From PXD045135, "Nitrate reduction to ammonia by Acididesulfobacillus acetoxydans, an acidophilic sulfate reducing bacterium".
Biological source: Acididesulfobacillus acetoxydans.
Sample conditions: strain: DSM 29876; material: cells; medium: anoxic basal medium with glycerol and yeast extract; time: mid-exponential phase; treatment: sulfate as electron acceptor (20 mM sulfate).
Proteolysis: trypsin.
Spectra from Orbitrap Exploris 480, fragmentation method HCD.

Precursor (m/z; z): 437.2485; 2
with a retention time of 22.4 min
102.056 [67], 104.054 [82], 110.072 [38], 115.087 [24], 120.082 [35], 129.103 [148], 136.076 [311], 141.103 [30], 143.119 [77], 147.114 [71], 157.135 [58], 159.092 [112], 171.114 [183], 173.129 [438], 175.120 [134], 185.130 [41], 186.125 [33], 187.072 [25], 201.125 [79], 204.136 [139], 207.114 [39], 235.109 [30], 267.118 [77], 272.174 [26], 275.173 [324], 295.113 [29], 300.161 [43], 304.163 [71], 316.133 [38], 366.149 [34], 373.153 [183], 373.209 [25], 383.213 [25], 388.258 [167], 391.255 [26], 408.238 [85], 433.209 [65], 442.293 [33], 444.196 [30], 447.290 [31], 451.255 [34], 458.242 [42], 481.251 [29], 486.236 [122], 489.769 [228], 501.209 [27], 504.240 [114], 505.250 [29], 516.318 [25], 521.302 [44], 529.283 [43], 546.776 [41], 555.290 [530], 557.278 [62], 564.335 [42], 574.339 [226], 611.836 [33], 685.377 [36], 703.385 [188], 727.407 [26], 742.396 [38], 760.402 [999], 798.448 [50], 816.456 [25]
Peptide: IGEWLAGK
Confidence in the match: near certain
Not ruled out: none
Modified residues: none | Mass error: +7.8 ppm | Share of listed intensity explained: 51% | Bond coverage: 7 of 7 | Protein's organism: Acididesulfobacillus acetoxydans | Observed mass: 872.482 Da | Order taken from the database: none
Marked peaks: y7 = 760.402, y3 = 275.173, y5 = 574.339, y6 = 703.385, b2 = 171.114, internal-GEW = 373.153, y4 = 388.258, y1-H2O = 129.103, y2 = 204.136, b4 = 486.236, immonium W = 159.092, a2 = 143.119, y1 = 147.114, immonium E = 102.056, internal-LA-CO = 157.135, b3 = 300.161, a4 = 458.242, internal-LA = 185.130, y7-H2O = 742.396, internal-EW = 316.133, y6-H2O = 685.377, y2-H2O = 186.125, internal-GE = 187.072